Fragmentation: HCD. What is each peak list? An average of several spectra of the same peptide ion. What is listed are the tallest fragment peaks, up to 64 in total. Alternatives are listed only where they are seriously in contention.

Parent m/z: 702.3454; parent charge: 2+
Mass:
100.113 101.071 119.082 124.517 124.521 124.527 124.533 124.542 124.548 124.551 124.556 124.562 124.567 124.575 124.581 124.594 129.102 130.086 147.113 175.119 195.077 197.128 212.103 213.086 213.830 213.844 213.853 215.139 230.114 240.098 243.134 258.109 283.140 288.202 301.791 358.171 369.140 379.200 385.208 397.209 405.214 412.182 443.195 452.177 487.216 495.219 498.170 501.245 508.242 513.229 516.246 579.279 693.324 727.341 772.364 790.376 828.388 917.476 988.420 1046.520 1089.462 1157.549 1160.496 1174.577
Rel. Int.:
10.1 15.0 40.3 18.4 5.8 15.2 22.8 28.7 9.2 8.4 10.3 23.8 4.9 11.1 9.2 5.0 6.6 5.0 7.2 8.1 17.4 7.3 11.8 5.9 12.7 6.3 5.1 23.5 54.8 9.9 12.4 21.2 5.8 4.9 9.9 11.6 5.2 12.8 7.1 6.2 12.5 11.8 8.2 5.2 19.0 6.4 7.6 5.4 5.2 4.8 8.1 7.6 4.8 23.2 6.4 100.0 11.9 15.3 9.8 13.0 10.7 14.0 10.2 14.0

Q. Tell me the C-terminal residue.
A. K (lysine).

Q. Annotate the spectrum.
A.
147.113,y1 +K
379.200,y3 +TM
508.242,y4 +E
579.279,y5 +A
693.324,y6 +N
790.376,y7 +P
917.476,y8 +I[+14.0157]
1046.520,y9 +E
1174.577,y10 +Q
230.114,b2 +TQ
358.171,b3 +Q
487.216,b4 +E
129.102,y1-H2O
130.086,y1-NH3
772.364,y7-H2O
1157.549,y10-NH3
212.103,b2-H2O
213.086,b2-NH3
283.140,int. PNA
385.208,int. QEI[+14.0157]
412.182,int. PNAE
513.229,int. PNAET
101.071,immonium Q

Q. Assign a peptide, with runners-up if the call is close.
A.
1. TQQEI[+14.0157]PNAETMK | near certain

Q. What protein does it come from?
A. Uridine phosphorylase (udp, P12758), residues 224 to 235.

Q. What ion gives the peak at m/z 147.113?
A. Peak m/z 147.113 -> y1: the last residue (K), charge 1+.